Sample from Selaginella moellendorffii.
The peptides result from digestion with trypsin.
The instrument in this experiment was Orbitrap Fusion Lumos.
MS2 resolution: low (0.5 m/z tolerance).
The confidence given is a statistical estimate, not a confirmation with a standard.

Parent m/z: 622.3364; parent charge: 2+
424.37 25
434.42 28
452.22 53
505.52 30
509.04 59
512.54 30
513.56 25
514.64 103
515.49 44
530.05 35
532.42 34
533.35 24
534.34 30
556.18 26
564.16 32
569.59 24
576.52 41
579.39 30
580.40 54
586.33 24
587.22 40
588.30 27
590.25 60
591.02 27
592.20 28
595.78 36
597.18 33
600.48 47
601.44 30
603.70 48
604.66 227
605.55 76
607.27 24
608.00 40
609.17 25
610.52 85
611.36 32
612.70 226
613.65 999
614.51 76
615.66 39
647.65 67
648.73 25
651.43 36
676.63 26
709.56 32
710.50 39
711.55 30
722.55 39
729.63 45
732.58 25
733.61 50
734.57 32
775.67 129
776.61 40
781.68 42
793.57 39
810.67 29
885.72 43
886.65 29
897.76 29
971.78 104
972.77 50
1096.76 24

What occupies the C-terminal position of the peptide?
The residue is valine (V).

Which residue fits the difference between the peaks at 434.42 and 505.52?
Between the peaks lies a gap of 71.10, matching alanine (A), for which the residue mass is 71.04.

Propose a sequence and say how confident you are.
1. QGSPVGAAAATSKV [secure, 99%]

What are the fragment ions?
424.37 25 unknown
434.42 28 y4
452.22 53 unknown
505.52 30 y5
509.04 59 unknown
512.54 30 unknown
513.56 25 unknown
514.64 103 unknown
515.49 44 unknown
530.05 35 unknown
532.42 34 unknown
533.35 24 unknown
534.34 30 unknown
556.18 26 unknown
564.16 32 unknown
569.59 24 unknown
576.52 41 y6
579.39 30 b7-H2O
580.40 54 unknown
586.33 24 unknown
587.22 40 unknown
588.30 27 unknown
590.25 60 unknown
591.02 27 unknown
592.20 28 unknown
595.78 36 unknown
597.18 33 unknown
600.48 47 unknown
601.44 30 unknown
603.70 48 unknown
604.66 227 unknown
605.55 76 unknown
607.27 24 unknown
608.00 40 unknown
609.17 25 unknown
610.52 85 unknown
611.36 32 unknown
612.70 226 unknown
613.65 999 parent-H2O++
614.51 76 unknown
615.66 39 unknown
647.65 67 y7
648.73 25 y7 13C
651.43 36 unknown
676.63 26 unknown
709.56 32 unknown
710.50 39 unknown
711.55 30 unknown
722.55 39 b9-NH3
729.63 45 unknown
732.58 25 unknown
733.61 50 unknown
734.57 32 unknown
775.67 129 y9
776.61 40 y9 13C
781.68 42 unknown
793.57 39 b10-NH3
810.67 29 b10
885.72 43 unknown
886.65 29 unknown
897.76 29 unknown
971.78 104 y11
972.77 50 y11 13C
1096.76 24 unknown

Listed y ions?
y4, y5, y6, y7, y9 and y11.

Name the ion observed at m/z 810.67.
That peak, m/z 810.67, is b10: the first 10 residues (QGSPVGAAAA), charge 1+.

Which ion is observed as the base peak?
The m/z 613.65 peak is parent-H2O++, meaning the whole peptide after loss of water.

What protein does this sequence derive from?
Phosphoribulokinase (SELMODRAFT_182694, D8SU48), residues 420 to 433; it is shared, with other genes numbering 1.